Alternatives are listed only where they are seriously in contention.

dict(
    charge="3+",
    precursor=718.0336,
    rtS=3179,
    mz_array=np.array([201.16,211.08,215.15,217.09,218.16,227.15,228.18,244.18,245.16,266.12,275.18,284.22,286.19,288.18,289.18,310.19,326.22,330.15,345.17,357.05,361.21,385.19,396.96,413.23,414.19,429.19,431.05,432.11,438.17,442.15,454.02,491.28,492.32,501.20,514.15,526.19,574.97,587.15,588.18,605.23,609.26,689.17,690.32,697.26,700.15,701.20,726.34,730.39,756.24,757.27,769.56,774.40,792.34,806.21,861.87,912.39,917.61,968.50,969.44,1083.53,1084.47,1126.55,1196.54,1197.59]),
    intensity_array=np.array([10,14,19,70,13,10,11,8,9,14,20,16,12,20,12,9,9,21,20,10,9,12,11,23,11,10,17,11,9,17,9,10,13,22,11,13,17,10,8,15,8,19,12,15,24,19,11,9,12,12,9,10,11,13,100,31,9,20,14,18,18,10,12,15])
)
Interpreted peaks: {"b2": 217.09, "y2": 275.18, "b3": 330.15, "b4-H2O": 413.23, "y3": 438.17, "y4-H2O": 491.28, "y4-NH3": 492.32, "y6": 726.34, "y13^2": 769.56, "y15^2": 861.87, "y16^2": 912.39, "y8": 968.50, "y8 isotope": 969.44, "y9": 1083.53, "y10": 1196.54}
Suggested sequence: SELTPSVELIDELC(cam)GAYKK [secure]
Monoisotopic mass: 2151.0769 Da
Share of listed intensity explained: 38%
Bonds covered: 10 of 18
From protein: Endospore coat-associated protein YheD (yheD, O07545)
Location: 216-234
Species: Bacillus subtilis
Measured neutral mass: 2151.079 Da

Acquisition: Sample: Bacillus subtilis subsp. subtilis NCIB 3610 = ATCC 6051 = DSM 10. Sample details: strain: NCIB 3610; material: pellicle biofilm cells; time: 32 h. Proteolysis was carried out with trypsin. MS/MS fragmentation: HCD. Fragment m/z values are accurate only to about 0.5.